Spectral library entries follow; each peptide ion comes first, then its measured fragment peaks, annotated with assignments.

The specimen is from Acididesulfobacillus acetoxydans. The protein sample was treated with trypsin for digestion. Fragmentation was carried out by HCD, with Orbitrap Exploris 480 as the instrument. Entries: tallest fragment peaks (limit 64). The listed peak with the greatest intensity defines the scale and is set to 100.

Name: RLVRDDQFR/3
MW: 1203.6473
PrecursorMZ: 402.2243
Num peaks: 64
101.0715 12 imm Q
102.0556 9
104.0532 12
107.0499 9
110.0719 14
112.0874 9 imm R-NH3
115.0876 8
116.0716 14
120.0812 34 imm F
129.1031 100
130.0874 13
136.0765 54
141.0667 15
143.1186 32
147.1134 25
157.1346 17
158.0925 10 y1-NH3+
159.0771 16
171.1136 9
175.1200 57 y1+
186.1249 20
187.0725 9
197.1306 8
199.1092 9
270.1932 13 b2+
272.1901 8
320.6993 21 b5++
322.1873 13 y2+
323.1821 10
342.2156 8
369.2646 10 b3+
369.6986 9 b6-NH3++
377.5545 8
378.2141 73 b6++
382.5424 19
396.5495 56 prec-NH3+++
429.2450 18
434.2270 10
442.2457 18 b7++
450.2458 30 y3+
461.2571 13
473.3206 15
501.7794 18
510.3058 15
515.7763 10 b8++
516.2816 12 b8++ isotope
517.7590 9
524.2866 9
524.7794 37 y8++
530.2754 9
544.3606 9
546.2646 20
553.8019 12
565.2762 11 y4+
573.3083 30
588.4140 12
617.3478 19
618.3491 26
631.3887 19
640.3600 8
680.3102 11 y5+
703.4353 23
760.4233 15
857.4851 17
Confidence in the match: 0.99

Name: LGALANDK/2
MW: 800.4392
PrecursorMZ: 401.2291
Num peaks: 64
101.0716 2
120.0814 30
129.1029 9 y1-H2O+
130.0869 3 y1-NH3+
143.1185 16 a2+
147.1139 6 y1+
150.0925 2
157.1347 5 int. AL-CO
171.1136 34 b2+
175.1198 9
185.1297 4 int. AL
193.1346 3
197.1298 4
201.6333 3
219.1503 13
220.6354 3
233.1654 4
242.1508 18 b3+
244.1316 2 y2-H2O+
247.1453 3
249.1252 4
260.6303 2
262.1420 8 y2+
272.1722 1
280.6564 2 y5++
301.1156 2 int. AND
313.1887 4 int. GALA
314.2081 10
327.2403 3
343.2094 2
359.1567 7 y3-NH3+
361.6765 3
363.1672 1
371.7202 2
376.1845 18 y3+
413.7332 2
414.1995 3 int. LAND
422.2451 12
430.1958 4 y4-NH3+
440.2650 7
447.2221 34 y4+
469.7835 3
470.2776 4
471.3089 2
478.7878 54
507.2638 1
540.2690 2
542.2650 2
543.3059 3
543.8107 3
552.3220 57
554.3025 3
560.3060 26 y5+
630.4206 3
631.3432 31 y6+
637.2830 2
654.3075 3
670.3593 2 y7-H2O+
671.3360 4 y7-NH3+
681.3359 2
688.3657 100 y7+
725.4047 1
782.4480 2
826.4579 4
Confidence in the match: 0.99